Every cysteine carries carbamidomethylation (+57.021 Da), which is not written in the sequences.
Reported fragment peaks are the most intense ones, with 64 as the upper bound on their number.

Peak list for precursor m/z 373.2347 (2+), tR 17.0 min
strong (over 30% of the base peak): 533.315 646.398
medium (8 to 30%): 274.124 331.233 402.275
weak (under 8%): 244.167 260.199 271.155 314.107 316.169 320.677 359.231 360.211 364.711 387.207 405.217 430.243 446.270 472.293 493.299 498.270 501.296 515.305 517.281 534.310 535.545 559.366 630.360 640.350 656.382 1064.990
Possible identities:
#1 VIMAALK (confident)
Modified residues: none
Bond coverage: 5 of 6
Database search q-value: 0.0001
Precursor neutral mass: 744.455 Da
Fragment ions: 260.199: y2, 331.233: y3, 402.275: y4, 533.315: y5, 646.398: y6, 274.124: MAA internal, 316.169: IMA internal, 387.207: IMAA internal

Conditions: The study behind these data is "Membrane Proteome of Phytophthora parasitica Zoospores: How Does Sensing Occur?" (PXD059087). Sample: Phytophthora nicotianae. The sample: material: zoospore flagella membrane fraction; time: zoospore stage; medium: V8 liquid medium, then 2% water agar for 7 days, zoospores released in water; extract: membrane-enriched (Mem-PER), SDS-PAGE gel band in-gel tryptic digest. Enzyme: trypsin. Measurements were performed with timsTOF Pro as the instrument.